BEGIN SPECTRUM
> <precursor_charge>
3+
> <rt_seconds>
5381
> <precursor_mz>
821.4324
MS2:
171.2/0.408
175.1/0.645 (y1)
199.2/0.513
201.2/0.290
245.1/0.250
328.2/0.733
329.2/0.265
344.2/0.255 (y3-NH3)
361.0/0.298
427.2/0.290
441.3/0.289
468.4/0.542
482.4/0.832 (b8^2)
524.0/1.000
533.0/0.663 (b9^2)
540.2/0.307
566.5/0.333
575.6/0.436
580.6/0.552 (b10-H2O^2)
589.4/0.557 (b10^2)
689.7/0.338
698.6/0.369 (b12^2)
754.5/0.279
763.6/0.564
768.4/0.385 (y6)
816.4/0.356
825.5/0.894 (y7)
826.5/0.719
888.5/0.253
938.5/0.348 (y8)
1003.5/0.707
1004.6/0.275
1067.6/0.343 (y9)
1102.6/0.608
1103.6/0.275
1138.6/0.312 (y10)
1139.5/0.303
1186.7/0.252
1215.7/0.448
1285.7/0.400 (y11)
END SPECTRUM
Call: IRDKDVVHTLFAEIGPFYADR
Confidence: near certain, 99%
Calculated mass: 2461.2754 Da; Error: -0.0 ppm; Share of listed intensity explained: 37%; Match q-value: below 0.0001; Organism: Mycolicibacterium smegmatis; Precursor neutral mass: 2461.275 Da; Stretches of unproven order: I1-H8, P16-D20

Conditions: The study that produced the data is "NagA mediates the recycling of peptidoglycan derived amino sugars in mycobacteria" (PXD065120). The sample derives from Mycolicibacterium smegmatis. Sample conditions: material: whole cells; medium: Middlebrook 7H9; time: mid-exponential phase (OD600 0.8); genotype: wild type. The digesting enzyme was trypsin. Source instrument: Orbitrap Fusion. MS2 resolution: low (0.5 m/z tolerance).